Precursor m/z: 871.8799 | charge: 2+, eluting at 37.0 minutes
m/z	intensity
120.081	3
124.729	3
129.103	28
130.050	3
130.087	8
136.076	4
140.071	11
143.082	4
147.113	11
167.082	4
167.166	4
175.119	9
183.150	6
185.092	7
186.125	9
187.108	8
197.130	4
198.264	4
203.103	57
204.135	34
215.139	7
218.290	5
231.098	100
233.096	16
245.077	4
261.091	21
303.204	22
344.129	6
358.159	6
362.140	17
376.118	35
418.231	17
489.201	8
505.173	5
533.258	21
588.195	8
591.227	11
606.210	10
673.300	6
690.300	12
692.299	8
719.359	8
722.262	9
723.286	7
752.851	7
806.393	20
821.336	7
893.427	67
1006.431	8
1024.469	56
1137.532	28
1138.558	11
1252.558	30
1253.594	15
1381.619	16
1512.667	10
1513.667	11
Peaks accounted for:
- y1 +K, 147.113
- y2 +G, 204.135
- y3 +V, 303.204
- y4 +D, 418.231
- y5 +D, 533.258
- y6 +K[+58.0055], 719.359
- y7 +S, 806.393
- y8 +S, 893.427
- y9 +M, 1024.469
- y12 +EDL, 1381.619
- y13 +M, 1512.667
- b2 +TE, 231.098
- b3 +M, 362.140
- b5 +ED, 606.210
- y1-H2O, 129.103
- y1-NH3, 130.087
- y2-H2O, 186.125
- y2-NH3, 187.108
- b3-H2O, 344.129
- b5-H2O, 588.195
- a2, 203.103
- int. EM-CO, 233.096
- int. ED, 245.077
- int. EM, 261.091
- int. EDL, 358.159
- int. MED, 376.118
- int. MEDL, 489.201
- y13 isotope, 1513.667
Rank 1: TEMEDLMSSK[+58.0055]DDVGK
Match confidence: 0.75
Could also be: something else (confidence 0.25)

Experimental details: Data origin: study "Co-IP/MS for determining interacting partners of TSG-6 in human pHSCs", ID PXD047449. Organism of origin: Homo sapiens. Conditions of this sample: material: primary hepatic stellate cells; treatment: vehicle (PBS); time: 1 h; extract: anti-His tag co-immunoprecipitation. Digest: trypsin. Run on Orbitrap Fusion, fragmented with HCD.